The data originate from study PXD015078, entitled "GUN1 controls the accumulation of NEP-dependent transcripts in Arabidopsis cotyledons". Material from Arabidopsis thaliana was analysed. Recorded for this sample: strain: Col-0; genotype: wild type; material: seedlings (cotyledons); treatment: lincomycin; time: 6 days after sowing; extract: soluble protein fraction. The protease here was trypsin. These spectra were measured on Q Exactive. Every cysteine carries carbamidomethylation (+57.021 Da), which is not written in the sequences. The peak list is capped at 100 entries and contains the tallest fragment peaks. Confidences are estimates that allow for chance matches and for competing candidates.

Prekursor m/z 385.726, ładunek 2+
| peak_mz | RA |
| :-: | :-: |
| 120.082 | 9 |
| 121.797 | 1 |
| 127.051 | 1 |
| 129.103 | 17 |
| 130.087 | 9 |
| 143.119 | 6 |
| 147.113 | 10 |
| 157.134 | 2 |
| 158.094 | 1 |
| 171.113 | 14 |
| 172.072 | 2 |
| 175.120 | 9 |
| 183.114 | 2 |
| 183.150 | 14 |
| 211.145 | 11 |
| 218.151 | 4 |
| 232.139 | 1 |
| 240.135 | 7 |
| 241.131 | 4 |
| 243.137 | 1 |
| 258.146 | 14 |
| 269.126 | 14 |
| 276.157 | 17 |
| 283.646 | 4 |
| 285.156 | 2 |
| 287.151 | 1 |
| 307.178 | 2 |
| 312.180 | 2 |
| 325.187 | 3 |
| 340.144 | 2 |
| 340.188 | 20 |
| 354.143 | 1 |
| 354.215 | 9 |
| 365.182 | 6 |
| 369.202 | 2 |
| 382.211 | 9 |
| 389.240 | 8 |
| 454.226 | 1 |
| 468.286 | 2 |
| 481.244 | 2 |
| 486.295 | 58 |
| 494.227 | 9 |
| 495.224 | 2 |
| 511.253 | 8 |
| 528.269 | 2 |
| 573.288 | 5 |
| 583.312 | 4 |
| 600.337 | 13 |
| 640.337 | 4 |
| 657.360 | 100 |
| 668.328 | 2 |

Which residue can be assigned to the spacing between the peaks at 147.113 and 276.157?
Subtraction gives 129.044, which matches the residue mass of glutamate (E) (129.043).

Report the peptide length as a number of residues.
Residue count: 7.

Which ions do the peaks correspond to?
y1-H2O+ = 129.10, y1-NH3+ = 130.09, a2+ = 143.12, y1+ = 147.11, b2+ = 171.11, internal GN = 172.07, internal PL-CO = 183.15, internal PL = 211.15, internal LE = 243.14, y2-H2O+ = 258.15, internal GNP = 269.13, y2+ = 276.16, b3+ = 285.16, internal NPL = 325.19, internal PLE = 340.19, a4+ = 354.22, b4-NH3+ = 365.18, b4+ = 382.21, y3+ = 389.24, y4-H2O+ = 468.29, y4+ = 486.30, y5-NH3+ = 583.31, y5+ = 600.34, y6-NH3+ = 640.34, y6+ = 657.36

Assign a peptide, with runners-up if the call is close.
IGNPLEK, 99%